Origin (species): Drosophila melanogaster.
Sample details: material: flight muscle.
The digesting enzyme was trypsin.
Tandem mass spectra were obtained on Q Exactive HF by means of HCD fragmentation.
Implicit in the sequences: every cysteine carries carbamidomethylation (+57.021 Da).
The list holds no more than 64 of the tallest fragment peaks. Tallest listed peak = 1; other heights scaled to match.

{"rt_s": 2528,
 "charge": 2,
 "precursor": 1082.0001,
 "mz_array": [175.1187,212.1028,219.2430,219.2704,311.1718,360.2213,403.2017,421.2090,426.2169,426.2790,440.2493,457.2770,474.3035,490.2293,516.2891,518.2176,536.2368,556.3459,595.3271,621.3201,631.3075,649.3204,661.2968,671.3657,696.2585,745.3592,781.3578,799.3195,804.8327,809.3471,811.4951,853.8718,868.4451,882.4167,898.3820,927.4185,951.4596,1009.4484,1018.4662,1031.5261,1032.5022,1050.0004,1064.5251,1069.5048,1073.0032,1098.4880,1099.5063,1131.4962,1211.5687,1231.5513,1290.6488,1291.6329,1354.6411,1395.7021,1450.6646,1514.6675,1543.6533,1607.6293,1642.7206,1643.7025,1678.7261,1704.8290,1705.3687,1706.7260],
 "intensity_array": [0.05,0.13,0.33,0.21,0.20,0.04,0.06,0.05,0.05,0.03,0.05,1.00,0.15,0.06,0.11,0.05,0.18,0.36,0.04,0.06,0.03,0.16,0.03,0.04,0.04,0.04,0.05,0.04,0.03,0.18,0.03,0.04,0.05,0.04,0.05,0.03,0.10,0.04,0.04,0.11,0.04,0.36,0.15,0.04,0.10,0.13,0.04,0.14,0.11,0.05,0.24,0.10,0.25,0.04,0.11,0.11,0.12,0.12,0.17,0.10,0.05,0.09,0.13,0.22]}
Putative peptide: KYEDICPSTHNM[Oxidation]DVPNVK (99%)
Modifications: oxidation on M12
Formula: C91H143N25O32S2
Intensity explained: 62%
Bonds covered: 10 of 17
Protein match: Eukaryotic translation initiation factor 5A (eEF5, Q9GU68)
Protein's organism: Drosophila melanogaster
Neutral mass: 2161.986 Da
Stretches of unproven order: K1-E3, P7-T9, N11-M12, N16-K18
Fragment ions: {"457.2770": "y4", "1050.0004": "prec-CH4SO^2", "556.3459": "y5", "1354.6411": "y12", "1290.6488": "y12-CH4SO", "1706.7260": "b14", "311.1718": "VPN internal", "536.2368": "b4", "809.3471": "b6", "1642.7206": "b14-CH4SO", "649.3204": "b5", "212.1028": "PN internal", "1607.6293": "b13", "1543.6533": "b13-CH4SO", "1514.6675": "y13", "1073.0032": "prec-H2O^2", "621.3201": "a5", "403.2017": "b3-H2O", "421.2090": "b3", "781.3578": "a6", "1231.5513": "b10", "440.2493": "y4-NH3", "1678.7261": "a14", "518.2176": "b4-H2O", "360.2213": "y3", "671.3657": "y6", "1009.4484": "y17-NH3^2", "1069.5048": "y9", "853.8718": "b14^2", "631.3075": "b5-H2O", "927.4185": "y16-H2O^2"}